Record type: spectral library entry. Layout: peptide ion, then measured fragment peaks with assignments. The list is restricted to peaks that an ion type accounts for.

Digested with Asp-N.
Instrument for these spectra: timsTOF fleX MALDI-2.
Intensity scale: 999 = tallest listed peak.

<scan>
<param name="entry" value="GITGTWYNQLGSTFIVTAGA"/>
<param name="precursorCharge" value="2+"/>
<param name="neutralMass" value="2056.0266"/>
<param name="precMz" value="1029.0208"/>
<msms>
<ion MZ="319.164" RelativeIntensity="596" ion="y4"/>
<ion MZ="402.237" RelativeIntensity="162" ion="a5"/>
<ion MZ="430.230" RelativeIntensity="330" ion="b5"/>
<ion MZ="588.316" RelativeIntensity="419" ion="a6"/>
<ion MZ="598.300" RelativeIntensity="206" ion="b6-H2O"/>
<ion MZ="616.315" RelativeIntensity="542" ion="b6"/>
<ion MZ="761.364" RelativeIntensity="687" ion="b7-H2O"/>
<ion MZ="779.370" RelativeIntensity="786" ion="b7"/>
<ion MZ="876.392" RelativeIntensity="171" ion="b8-NH3"/>
<ion MZ="893.408" RelativeIntensity="320" ion="b8"/>
<ion MZ="1003.461" RelativeIntensity="755" ion="b9-H2O"/>
<ion MZ="1021.469" RelativeIntensity="999" ion="b9"/>
<ion MZ="1106.555" RelativeIntensity="257" ion="a10"/>
<ion MZ="1134.558" RelativeIntensity="453" ion="b10"/>
<ion MZ="1191.579" RelativeIntensity="181" ion="b11"/>
<ion MZ="1278.600" RelativeIntensity="162" ion="b12"/>
<ion MZ="1361.645" RelativeIntensity="274" ion="b13-H2O"/>
<ion MZ="1509.717" RelativeIntensity="206" ion="b14-NH3"/>
<ion MZ="1526.732" RelativeIntensity="319" ion="b14"/>
<ion MZ="1639.837" RelativeIntensity="197" ion="b15"/>
<ion MZ="1738.891" RelativeIntensity="205" ion="b16"/>
</msms>
</scan>
Match probability: 0.99

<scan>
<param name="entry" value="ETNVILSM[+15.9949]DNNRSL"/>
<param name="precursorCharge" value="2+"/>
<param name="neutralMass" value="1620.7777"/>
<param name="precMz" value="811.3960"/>
<msms>
<ion MZ="327.136" RelativeIntensity="765" ion="b3-H2O"/>
<ion MZ="345.146" RelativeIntensity="631" ion="b3"/>
<ion MZ="350.101" RelativeIntensity="61" ion="internal-SM[+15.9949]D"/>
<ion MZ="416.217" RelativeIntensity="485" ion="a4"/>
<ion MZ="426.203" RelativeIntensity="83" ion="b4-H2O"/>
<ion MZ="444.210" RelativeIntensity="398" ion="b4"/>
<ion MZ="489.283" RelativeIntensity="58" ion="y4"/>
<ion MZ="500.218" RelativeIntensity="91" ion="internal-DNNR"/>
<ion MZ="540.263" RelativeIntensity="56" ion="b5-NH3"/>
<ion MZ="586.292" RelativeIntensity="141" ion="y5-NH3"/>
<ion MZ="603.322" RelativeIntensity="999" ion="y5"/>
<ion MZ="701.326" RelativeIntensity="75" ion="y6-NH3"/>
<ion MZ="718.345" RelativeIntensity="457" ion="y6"/>
<ion MZ="739.399" RelativeIntensity="68" ion="b7-H2O"/>
<ion MZ="801.383" RelativeIntensity="163" ion="y7-CH4SO"/>
<ion MZ="865.379" RelativeIntensity="202" ion="y7"/>
<ion MZ="934.396" RelativeIntensity="96" ion="y8-H2O"/>
<ion MZ="935.386" RelativeIntensity="58" ion="y8-NH3"/>
<ion MZ="952.412" RelativeIntensity="847" ion="y8"/>
<ion MZ="1001.500" RelativeIntensity="589" ion="y9-CH4SO"/>
<ion MZ="1048.472" RelativeIntensity="65" ion="y9-NH3"/>
<ion MZ="1065.495" RelativeIntensity="752" ion="y9"/>
<ion MZ="1114.583" RelativeIntensity="280" ion="y10-CH4SO"/>
<ion MZ="1178.579" RelativeIntensity="575" ion="y10"/>
<ion MZ="1277.656" RelativeIntensity="68" ion="y11"/>
<ion MZ="1391.703" RelativeIntensity="69" ion="y12"/>
</msms>
</scan>
Match probability: 0.99